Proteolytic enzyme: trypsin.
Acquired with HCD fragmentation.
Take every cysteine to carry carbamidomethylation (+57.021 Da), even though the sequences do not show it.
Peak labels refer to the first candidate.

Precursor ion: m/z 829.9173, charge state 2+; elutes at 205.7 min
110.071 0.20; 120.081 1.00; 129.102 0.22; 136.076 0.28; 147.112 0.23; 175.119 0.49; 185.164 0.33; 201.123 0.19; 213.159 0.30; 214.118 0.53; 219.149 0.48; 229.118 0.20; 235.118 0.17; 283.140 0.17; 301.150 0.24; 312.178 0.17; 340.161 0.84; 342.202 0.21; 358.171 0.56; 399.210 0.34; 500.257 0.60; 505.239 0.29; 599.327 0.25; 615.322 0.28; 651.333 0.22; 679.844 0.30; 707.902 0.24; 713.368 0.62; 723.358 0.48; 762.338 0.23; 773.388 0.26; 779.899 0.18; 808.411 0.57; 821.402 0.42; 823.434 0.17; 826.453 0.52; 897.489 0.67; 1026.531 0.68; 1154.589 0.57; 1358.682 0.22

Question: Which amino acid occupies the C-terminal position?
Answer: Arginine (R).

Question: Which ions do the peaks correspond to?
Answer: immonium F 120.081, b4-H2O 340.161, y9 1026.531, y8 897.489, y6 713.368, y4 500.257, y10 1154.589, b4 358.171, b2 214.118, y7 826.453, y1 175.119, y13 2+ 723.358, parent-NH3 2+ 821.402, y3 399.210, y12 2+ 679.844, b5 505.239, y5 599.327, b3 301.150, b7 762.338, y11 2+ 651.333, y12 1358.682, immonium H 110.071, internal-LS 201.123, y14 2+ 779.899, b3-H2O 283.140, y2 312.178

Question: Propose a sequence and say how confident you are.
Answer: (+43.01)-GLSGFQEALNVTSHR
Confidence: 99%

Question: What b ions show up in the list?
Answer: b2, b3, b4, b5 and b7.

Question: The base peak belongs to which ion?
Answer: m/z: 120.081 | Ion: immonium F | Description: the immonium ion of phenylalanine

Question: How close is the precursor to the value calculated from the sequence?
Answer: From the calculated m/z, 829.9159, an error of +1.7 ppm follows.

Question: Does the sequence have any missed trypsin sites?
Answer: No site was missed.